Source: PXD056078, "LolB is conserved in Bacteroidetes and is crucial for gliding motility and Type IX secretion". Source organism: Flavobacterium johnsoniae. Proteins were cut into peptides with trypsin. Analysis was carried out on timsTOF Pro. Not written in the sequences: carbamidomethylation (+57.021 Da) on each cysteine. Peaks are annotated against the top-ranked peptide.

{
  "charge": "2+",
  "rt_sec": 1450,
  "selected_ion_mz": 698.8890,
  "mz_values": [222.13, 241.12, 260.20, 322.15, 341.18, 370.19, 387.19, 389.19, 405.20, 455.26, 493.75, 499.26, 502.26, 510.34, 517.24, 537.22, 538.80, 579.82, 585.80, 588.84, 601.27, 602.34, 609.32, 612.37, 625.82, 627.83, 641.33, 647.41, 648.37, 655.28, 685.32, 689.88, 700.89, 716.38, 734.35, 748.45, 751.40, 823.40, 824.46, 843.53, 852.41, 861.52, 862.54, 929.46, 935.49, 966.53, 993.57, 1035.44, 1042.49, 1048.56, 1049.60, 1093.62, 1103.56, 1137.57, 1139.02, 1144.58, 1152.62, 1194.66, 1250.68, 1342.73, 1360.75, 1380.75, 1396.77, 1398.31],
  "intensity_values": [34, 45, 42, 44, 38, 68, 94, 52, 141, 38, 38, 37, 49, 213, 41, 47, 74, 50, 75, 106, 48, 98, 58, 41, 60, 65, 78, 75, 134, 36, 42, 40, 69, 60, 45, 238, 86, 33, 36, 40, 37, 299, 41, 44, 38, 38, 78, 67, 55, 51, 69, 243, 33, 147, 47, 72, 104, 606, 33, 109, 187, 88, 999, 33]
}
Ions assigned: 260.20 y2 +LK, 510.34 y4 +HL, 647.41 y5 +H, 748.45 y6 +T, 861.52 y7 +L, 1093.62 y9 +TM, 1194.66 y10 +T, 648.37 y11 2+ +T, 405.20 b4, 1137.57 b10, 625.82 b11 2+ +L, 843.53 y7-H2O, 538.80 y9-NH3 2+, 588.84 y10-H2O 2+, 387.19 b4-H2O, 689.88 p-H2O 2+, 1396.77 p
Best candidate: TTTTMLTHHLLK
Reliability: firm, 99%
PTMs: none; Monoisotopic mass: 1395.7544 Da; Precursor mass error: +6.5 ppm; Share of listed intensity explained: 57%; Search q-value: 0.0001; Protein match: UDP-N-acetylmuramoylalanine--D-glutamate ligase (murD, A5FIY1); Location: 113-124; Precursor neutral mass: 1395.763 Da; Order taken from the database: H9-L10